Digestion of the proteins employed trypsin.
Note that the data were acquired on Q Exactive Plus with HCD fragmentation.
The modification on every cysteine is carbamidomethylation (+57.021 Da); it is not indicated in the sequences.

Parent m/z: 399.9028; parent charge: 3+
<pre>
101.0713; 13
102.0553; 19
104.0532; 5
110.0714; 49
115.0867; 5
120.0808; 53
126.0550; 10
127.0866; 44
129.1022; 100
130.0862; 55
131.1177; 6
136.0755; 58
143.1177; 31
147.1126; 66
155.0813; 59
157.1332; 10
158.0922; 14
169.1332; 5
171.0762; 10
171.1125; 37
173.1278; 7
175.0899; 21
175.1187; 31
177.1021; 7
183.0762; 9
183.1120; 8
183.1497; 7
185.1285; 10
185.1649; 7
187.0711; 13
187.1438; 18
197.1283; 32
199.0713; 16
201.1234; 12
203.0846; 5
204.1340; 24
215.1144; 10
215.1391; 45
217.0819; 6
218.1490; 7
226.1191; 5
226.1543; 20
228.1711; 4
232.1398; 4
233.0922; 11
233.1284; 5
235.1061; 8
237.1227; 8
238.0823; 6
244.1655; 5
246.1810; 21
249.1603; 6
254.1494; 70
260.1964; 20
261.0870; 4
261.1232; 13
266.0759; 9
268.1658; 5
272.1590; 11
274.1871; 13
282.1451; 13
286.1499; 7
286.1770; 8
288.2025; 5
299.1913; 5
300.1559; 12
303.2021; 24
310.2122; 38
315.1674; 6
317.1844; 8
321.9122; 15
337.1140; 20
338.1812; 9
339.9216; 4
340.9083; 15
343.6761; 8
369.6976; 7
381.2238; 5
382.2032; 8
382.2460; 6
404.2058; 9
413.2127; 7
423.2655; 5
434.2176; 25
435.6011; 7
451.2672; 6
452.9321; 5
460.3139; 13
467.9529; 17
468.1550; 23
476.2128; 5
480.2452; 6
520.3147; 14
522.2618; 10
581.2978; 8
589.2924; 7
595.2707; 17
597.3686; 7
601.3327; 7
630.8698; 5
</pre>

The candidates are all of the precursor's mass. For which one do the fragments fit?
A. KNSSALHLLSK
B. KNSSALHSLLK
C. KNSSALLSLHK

B
Matched b and y ions by option: 6 for A, 9 for B and 4 for C.

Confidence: 98%
Ions assigned:
- y1-H2O, 129.1022
- y1, 147.1126
- y1-NH3, 130.0862
- Imm-H, 110.0714
- y2, 260.1964
- y3(2+), 187.1438
- y4, 460.3139
- b8-H2O(2+), 404.2058
- y5, 597.3686
- b8(2+), 413.2127
- b6, 601.3327
- b7(2+), 369.6976
- y7-H2O(2+), 382.2460
- y5(2+), 299.1913
- b2-NH3, 226.1191